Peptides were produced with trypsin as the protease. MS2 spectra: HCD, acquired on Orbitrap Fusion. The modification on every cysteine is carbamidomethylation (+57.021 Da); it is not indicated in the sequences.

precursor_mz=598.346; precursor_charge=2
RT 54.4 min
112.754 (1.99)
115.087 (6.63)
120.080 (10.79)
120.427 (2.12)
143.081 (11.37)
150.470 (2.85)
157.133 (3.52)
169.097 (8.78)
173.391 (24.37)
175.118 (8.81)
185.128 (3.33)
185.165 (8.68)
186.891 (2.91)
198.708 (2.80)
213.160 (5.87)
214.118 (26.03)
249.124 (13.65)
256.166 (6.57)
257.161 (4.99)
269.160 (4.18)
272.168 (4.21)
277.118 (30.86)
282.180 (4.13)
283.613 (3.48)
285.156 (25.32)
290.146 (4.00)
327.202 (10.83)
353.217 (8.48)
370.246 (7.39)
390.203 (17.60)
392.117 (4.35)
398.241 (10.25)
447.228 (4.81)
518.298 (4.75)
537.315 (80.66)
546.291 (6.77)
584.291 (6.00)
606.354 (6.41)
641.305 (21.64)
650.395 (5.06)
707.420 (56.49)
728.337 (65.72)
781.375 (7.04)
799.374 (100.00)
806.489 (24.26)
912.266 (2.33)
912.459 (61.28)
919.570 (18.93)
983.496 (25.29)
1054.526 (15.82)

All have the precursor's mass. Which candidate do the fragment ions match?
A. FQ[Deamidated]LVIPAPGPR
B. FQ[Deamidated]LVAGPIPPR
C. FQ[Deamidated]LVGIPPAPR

C fits best. Count of matched b and y ions: 7 for A, 7 for B and 11 for C.

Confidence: very strong, 99%
Identified fragments: immonium F = 120.080, y(1) = 175.118, a(2) = 249.124, y(5)²⁺ = 269.160, y(2) = 272.168, b(2) = 277.118, b(3) = 390.203, a(5) = 518.298, y(5) = 537.315, b(5) = 546.291, y(6) = 650.395, y(7) = 707.420, y(8) = 806.489, y(9) = 919.570